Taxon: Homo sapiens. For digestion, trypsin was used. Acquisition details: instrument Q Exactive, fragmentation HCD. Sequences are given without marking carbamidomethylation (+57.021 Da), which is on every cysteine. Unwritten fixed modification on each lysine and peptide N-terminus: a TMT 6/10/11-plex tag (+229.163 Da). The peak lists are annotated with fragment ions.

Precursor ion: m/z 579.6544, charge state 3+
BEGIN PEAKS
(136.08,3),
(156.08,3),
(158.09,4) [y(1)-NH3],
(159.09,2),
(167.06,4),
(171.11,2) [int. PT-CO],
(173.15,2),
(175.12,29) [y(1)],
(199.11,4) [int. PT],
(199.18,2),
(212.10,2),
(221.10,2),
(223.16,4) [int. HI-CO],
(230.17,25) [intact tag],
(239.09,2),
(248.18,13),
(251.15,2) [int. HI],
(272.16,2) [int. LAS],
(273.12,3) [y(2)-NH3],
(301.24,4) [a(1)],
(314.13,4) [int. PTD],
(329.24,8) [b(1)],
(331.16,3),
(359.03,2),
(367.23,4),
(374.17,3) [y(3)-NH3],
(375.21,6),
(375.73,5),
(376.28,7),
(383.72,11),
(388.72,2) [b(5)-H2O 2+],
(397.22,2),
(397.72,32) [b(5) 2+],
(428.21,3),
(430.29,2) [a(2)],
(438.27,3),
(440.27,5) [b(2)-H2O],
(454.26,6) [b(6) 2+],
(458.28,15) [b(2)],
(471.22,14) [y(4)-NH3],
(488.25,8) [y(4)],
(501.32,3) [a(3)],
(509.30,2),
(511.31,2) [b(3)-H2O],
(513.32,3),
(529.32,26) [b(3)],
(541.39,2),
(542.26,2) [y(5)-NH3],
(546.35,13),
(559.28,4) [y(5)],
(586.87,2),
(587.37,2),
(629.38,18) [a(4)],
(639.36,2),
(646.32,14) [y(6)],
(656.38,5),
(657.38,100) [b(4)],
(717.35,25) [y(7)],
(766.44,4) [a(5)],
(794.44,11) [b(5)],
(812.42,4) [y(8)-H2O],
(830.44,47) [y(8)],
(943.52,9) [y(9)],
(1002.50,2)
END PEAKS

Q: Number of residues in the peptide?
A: 14 residues long.

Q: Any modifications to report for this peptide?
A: Nope.

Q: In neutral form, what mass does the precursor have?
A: M = (m/z − 1.00728) × 3 = 1735.941 Da.

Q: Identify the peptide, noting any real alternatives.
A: VEAQHILASAPTDR (0.99)

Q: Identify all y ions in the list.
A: y1, y4, y5, y6, y7, y8 and y9.